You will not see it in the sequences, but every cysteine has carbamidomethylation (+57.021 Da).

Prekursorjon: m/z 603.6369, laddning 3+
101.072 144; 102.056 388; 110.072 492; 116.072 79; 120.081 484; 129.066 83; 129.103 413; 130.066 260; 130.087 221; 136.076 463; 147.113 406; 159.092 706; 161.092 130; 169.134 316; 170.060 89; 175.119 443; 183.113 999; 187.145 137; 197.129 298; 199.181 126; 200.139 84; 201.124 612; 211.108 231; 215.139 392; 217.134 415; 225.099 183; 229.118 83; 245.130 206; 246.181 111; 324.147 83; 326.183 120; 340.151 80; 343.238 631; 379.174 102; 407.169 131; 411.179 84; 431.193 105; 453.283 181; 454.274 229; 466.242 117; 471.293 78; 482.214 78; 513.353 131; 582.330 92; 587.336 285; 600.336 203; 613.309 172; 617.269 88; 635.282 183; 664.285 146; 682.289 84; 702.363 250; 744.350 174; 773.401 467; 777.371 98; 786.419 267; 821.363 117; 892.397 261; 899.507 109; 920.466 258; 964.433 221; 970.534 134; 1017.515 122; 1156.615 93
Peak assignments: 147.113 (y1); 246.181 (y2); 343.238 (y3); 471.293 (y4); 600.336 (y5); 786.419 (y6); 899.507 (y7); 970.534 (y8); 1156.615 (y9); 229.118 (b2); 129.103 (y1-H2O); 130.087 (y1-NH3); 453.283 (y4-H2O); 454.274 (y4-NH3); 582.330 (y5-H2O); 211.108 (b2-H2O); 340.151 (b3-H2O); 635.282 (b6-H2O); 821.363 (b7-H2O); 411.179 (b7-H2O++); 892.397 (b8-H2O); 102.056 (a1); 201.124 (a2); 482.214 (int. ASHW); 101.072 (imm. Q); 110.072 (imm. H); 159.092 (imm. W)
Proposed peptide: EVEASHWALWEQPVK
Match confidence: secure, 99%
Lower-ranked matches: none
Chemical formula: C84H121N21O24; Theoretical neutral mass: 1807.8893 Da; Protein match: Epoxide hydrolase (NCU00350, Q7RZL5); Location: 338-352; Order taken from the database: E1-V2, E3-H6

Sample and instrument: The sample was sourced from Neurospora crassa. The sample: strain: FGSC 2489; genotype: wild type; medium: Vogel's salts, pre-grown on 2% sucrose; treatment: cellobiose; dose: 0.5%; time: 2 minute. The proteins were cleaved with trypsin. Which instrument? Q Exactive.